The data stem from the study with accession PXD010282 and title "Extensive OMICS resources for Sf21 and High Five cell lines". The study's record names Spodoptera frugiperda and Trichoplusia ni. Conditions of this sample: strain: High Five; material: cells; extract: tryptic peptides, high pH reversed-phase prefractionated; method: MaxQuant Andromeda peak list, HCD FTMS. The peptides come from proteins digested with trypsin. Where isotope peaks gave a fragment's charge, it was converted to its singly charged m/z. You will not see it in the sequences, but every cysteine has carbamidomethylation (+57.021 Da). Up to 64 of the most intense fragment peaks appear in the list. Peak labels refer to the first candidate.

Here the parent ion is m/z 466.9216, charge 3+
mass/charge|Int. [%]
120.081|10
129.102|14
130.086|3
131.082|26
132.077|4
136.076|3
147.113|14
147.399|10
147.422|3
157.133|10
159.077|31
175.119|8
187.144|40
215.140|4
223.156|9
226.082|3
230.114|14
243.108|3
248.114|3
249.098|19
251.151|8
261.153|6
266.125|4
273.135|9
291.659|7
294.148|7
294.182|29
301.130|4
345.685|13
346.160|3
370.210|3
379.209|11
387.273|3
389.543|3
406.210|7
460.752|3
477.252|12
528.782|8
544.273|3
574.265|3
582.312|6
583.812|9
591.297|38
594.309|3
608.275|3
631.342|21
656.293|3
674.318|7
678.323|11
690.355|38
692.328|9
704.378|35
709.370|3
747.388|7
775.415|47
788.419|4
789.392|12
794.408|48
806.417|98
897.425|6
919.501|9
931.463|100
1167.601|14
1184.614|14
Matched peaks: 147.113 is y1, 261.153 is y2, 131.082 is y2++, 709.370 is y5, 806.417 is y6, 919.501 is y7, 528.782 is y8++, 1184.614 is y9, 215.140 is b2, 129.102 is y1-H2O, 130.086 is y1-NH3, 692.328 is y5-NH3, 788.419 is y6-H2O, 789.392 is y6-NH3, 1167.601 is y9-NH3, 583.812 is y9-H2O++, 187.144 is a2, 379.209 is int. LQH, 136.076 is immonium Y
Shortlist: {"TLQHIPYRENK": 0.99}
Modifications: none
Theoretical neutral mass: 1397.7415 Da
Matched intensity: 32%